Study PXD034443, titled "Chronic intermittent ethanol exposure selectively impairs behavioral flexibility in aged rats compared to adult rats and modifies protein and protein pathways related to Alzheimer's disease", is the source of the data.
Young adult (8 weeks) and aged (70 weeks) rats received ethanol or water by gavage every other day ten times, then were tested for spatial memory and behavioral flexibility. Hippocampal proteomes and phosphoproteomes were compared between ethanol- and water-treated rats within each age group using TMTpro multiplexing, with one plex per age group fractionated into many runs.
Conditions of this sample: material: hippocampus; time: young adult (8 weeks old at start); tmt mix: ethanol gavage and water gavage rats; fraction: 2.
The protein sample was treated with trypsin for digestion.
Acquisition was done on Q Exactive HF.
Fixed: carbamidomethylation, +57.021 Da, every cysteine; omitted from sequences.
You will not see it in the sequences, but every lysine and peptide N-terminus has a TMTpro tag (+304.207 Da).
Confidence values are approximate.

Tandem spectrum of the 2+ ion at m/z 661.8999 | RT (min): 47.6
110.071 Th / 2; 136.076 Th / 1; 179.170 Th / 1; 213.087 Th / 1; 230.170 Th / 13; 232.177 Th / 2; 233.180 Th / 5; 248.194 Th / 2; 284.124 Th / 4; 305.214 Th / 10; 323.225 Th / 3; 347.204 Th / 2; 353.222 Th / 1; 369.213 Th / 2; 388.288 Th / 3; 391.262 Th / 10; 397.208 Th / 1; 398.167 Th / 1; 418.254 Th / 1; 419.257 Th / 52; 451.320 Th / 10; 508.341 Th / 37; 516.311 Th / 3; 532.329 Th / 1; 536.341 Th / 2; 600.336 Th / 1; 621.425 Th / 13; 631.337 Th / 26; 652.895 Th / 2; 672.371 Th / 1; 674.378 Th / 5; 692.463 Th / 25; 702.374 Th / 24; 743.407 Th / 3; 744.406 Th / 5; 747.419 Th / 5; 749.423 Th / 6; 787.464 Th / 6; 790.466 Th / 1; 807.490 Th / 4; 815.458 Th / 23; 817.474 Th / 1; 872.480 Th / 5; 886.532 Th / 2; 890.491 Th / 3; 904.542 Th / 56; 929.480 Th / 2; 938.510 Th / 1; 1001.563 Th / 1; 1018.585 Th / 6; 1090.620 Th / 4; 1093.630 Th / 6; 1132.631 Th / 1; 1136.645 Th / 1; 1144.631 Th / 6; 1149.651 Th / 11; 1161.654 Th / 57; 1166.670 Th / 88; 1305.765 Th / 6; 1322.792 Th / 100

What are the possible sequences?
NPDAIGK
Confidence: confident

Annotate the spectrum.
p = 1322.79, y6 = 904.54, b1 = 419.26, y2 = 508.34, b3 = 631.34, y4 = 692.46, b4 = 702.37, b5 = 815.46, y3 = 621.43, a1 = 391.26, intact tag = 305.21, y1 = 451.32, a5 = 787.46, b6 = 872.48, a4 = 674.38, internal-PDA = 284.12, y5 = 807.49, b2 = 516.31, y6-H2O = 886.53, p-H2O^2+ = 652.90, internal-PDAI = 397.21, internal-PD = 213.09, y5-NH3 = 790.47

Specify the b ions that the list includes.
b1, b2, b3, b4, b5 and b6.

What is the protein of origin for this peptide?
NADH dehydrogenase [ubiquinone] 1 alpha subcomplex subunit 9, mitochondrial (Ndufa9, Q5BK63), residues 255 to 261 (other genes whose proteins hold it: 1).